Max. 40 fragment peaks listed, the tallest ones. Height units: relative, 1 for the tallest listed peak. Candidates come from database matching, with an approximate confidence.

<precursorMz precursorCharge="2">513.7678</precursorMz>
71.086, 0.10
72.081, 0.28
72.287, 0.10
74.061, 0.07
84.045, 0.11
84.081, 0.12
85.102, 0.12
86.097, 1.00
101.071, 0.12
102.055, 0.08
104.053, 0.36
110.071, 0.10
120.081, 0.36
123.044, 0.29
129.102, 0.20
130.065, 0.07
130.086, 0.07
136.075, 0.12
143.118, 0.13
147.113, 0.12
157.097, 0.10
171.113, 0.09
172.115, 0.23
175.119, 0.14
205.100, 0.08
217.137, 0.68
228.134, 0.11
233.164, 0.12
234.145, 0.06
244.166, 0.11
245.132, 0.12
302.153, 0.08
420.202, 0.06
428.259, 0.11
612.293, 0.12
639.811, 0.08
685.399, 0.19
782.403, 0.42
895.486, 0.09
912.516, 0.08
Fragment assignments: L/I immonium at 86.097, a2 at 217.137, y7 at 782.403, M immonium at 104.053, y1-H2O at 129.102, internal LG-CO at 143.118, Y immonium at 136.075, Q immonium at 101.071, y1 at 147.113, b2 at 245.132, K-NH3 immonium at 84.081, y5 at 612.293, Q-NH3 immonium at 84.045, internal LG at 171.113, y8 at 895.486, b3 at 302.153, y1-NH3 at 130.086, y2 at 234.145
Likeliest peptide: MLGLSYQSK
Confidence: secure
Runners-up: none
Precursor mass error: -0.5 ppm | Matched intensity: 57% | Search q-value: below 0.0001 | Source protein: Alpha,alpha-trehalose-phosphate synthase [UDP-forming] 5 (TPS5, O23617) | Location: 276-284 | Precursor neutral mass: 1025.521 Da

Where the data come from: The material is from Arabidopsis thaliana. The study asks which proteins are near the Arabidopsis FRIENDLY (FMT) protein during translation, using TurboID proximity labelling. Seedlings expressing Turbo-FMT or the Turbo-YFP control were labelled with biotin, with or without prior cycloheximide to block translation. Biotinylated proteins were purified and identified by LC-MS/MS. Sample details: material: seedlings; time: 8 days growth, 6 h biotin labelling; medium: liquid medium; extract: streptavidin-purified biotinylated proteins, on-bead trypsin digest. Protease for the digest: trypsin. Recorded on Q Exactive Plus.